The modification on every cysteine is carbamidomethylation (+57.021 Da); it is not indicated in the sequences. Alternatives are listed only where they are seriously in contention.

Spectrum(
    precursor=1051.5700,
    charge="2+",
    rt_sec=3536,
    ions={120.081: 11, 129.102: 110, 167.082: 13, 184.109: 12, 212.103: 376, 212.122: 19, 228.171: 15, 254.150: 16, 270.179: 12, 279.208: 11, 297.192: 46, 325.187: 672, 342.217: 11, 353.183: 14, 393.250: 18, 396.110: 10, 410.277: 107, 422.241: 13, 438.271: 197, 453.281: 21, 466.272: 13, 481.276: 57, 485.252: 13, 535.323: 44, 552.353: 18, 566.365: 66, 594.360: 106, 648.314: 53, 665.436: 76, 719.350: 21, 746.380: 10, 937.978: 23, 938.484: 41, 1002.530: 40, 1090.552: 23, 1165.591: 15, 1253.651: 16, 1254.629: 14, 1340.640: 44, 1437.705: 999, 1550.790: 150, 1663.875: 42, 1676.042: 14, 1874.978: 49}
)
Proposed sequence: VKPNIIPSYSELIYYFR (firm, 99%)
Formula: C102H152N22O26
Intensity explained: 80%
Backbone bonds with an ion: 8 of 16
Annotation: 120.08 = F immonium, 184.11 = internal-PN-CO, 212.10 = internal-PN, 228.17 = b2+, 325.19 = internal-PNI, 422.24 = b4-NH3+, 438.27 = internal-PNII, 453.28 = internal-KPNI, 485.25 = y3+, 535.32 = b5-NH3+, 552.35 = b5+, 648.31 = y4+, 665.44 = b6+, 719.35 = y11++, 937.98 = y15++, 938.48 = y15++ iso1, 1090.55 = y8+, 1340.64 = y10+, 1437.71 = y11+, 1550.79 = y12+, 1663.88 = y13+, 1874.98 = y15+

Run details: In terms of species, the sample is from Homo sapiens. The data were collected using HCD fragmentation.